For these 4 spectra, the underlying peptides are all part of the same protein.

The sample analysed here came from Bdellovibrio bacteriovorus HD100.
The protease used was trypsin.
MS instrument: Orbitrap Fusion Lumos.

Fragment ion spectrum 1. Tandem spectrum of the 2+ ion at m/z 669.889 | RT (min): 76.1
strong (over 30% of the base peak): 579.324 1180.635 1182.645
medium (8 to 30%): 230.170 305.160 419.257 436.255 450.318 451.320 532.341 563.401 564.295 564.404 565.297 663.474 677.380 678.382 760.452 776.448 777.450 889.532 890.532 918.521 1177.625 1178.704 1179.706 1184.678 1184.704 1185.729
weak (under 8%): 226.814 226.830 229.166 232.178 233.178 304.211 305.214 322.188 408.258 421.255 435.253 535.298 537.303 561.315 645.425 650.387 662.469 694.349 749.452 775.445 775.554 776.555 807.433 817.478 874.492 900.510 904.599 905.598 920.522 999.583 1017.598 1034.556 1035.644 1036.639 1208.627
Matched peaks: 322.19 is y2 +FR; 421.26 is y3 +V; 579.32 is y5 +GT; 694.35 is y6 +D; 807.43 is y7 +L; 920.52 is y8 +I; 419.26 is b1 +[TMTpro]-N; 532.34 is b2 +I; 645.43 is b3 +L; 760.45 is b4 +D; 817.48 is b5 +G; 918.52 is b6 +T; 1017.60 is b7 +V; 305.16 is y2-NH3; 561.32 is y5-H2O; 900.51 is b6-H2O; 999.58 is b7-H2O; 890.53 is a6; 305.21 is intact tag
Best candidate: [TMTpro]-NILDGTVFR, probability 0.99

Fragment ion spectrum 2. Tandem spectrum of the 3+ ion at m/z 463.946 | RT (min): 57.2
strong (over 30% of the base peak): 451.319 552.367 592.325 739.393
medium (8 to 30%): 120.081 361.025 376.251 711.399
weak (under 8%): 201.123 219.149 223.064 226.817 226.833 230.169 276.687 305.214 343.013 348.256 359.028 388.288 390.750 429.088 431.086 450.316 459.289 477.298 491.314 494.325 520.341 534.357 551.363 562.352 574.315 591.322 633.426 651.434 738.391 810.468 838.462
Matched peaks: 451.32 is y1 +K[TMTpro]; 552.37 is y2 +T; 276.69 is y2++; 651.43 is y3 +V; 376.25 is b1 +[TMTpro]-A; 477.30 is b2 +T; 592.33 is b3 +D; 739.39 is b4 +F; 838.46 is b5 +V; 534.36 is y2-H2O; 633.43 is y3-H2O; 390.75 is y4-H2O++; 459.29 is b2-H2O; 574.32 is b3-H2O; 348.26 is a1; 711.40 is a4; 810.47 is a5; 201.12 is int. VT; 120.08 is imm F; 305.21 is intact tag
Best candidate: [TMTpro]-ATDFVTK[TMTpro], probability 0.99

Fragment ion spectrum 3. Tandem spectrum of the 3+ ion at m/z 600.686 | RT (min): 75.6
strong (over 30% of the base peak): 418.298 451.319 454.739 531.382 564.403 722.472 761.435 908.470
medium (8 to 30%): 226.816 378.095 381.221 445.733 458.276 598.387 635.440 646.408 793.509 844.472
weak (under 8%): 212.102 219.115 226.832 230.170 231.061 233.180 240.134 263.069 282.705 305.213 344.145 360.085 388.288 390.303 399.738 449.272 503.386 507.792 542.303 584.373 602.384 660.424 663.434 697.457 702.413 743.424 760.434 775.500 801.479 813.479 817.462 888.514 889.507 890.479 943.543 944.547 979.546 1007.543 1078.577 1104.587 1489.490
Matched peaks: 451.32 is y1 +K[TMTpro]; 564.40 is y2 +L; 282.71 is y2++; 635.44 is y3 +A; 722.47 is y4 +S; 793.51 is y5 +A; 418.30 is b1 +[TMTpro]-L; 531.38 is b2 +I; 646.41 is b3 +D; 761.44 is b4 +D; 908.47 is b5 +M[Oxidation]; 1007.54 is b6 +V; 1078.58 is b7 +A; 775.50 is y5-H2O; 743.42 is b4-H2O; 844.47 is b5-CH4SO; 943.54 is b6-CH4SO; 390.30 is a1; 503.39 is a2; 979.55 is a6; 231.06 is int. DD; 263.07 is int. DM[Oxidation]; 344.15 is int. IDD; 378.10 is int. DDM[Oxidation]; 305.21 is intact tag; 944.55 is b6-CH4SO isotope
Best candidate: [TMTpro]-LIDDM[Oxidation]VASALK[TMTpro], probability 0.99

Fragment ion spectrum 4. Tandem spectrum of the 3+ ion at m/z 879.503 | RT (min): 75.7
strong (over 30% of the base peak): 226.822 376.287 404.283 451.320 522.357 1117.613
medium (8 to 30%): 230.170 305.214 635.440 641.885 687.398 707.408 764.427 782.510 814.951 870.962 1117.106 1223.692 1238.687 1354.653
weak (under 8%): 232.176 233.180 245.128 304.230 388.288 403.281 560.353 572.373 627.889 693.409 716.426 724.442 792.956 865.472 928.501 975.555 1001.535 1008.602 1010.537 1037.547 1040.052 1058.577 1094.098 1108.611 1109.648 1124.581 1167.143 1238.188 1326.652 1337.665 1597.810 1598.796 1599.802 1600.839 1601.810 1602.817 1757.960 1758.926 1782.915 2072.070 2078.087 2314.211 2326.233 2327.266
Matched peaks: 451.32 is y1 +K[TMTpro]; 522.36 is y2 +A; 635.44 is y3 +L; 782.51 is y4 +F; 1008.60 is y6 +EP; 1109.65 is y7 +T; 1223.69 is y8 +N; 975.56 is y11++ +K[TMTpro]YM; 1117.11 is y14++ +PAD; 404.28 is b1 +[TMTpro]-V; 572.37 is b3 +PA; 687.40 is b4 +D; 560.35 is b5++ +K[TMTpro]; 641.89 is b6++ +Y; 707.41 is b7++ +M; 764.43 is b8++ +N; 814.95 is b9++ +T; 1001.54 is b12++ +EPF; 870.96 is b10-NH3++; 376.29 is a1; 245.13 is int. PF; 716.43 is int. PADK[TMTpro]; 305.21 is intact tag; 1117.61 is y14++ isotope
Best candidate: [TMTpro]-VPADK[TMTpro]YMNTEPFLAK[TMTpro], probability 0.99

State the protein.
Isocitrate dehydrogenase [NADP] (icdA, Q6MH39).

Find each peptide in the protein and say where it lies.
NILDGTVFR (101-109), ATDFVTK (141-147), LIDDMVASALK (249-259), VPADKYMNTEPFLAK (384-398).

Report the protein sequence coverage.
Of 409 residues, they cover 42 (10%).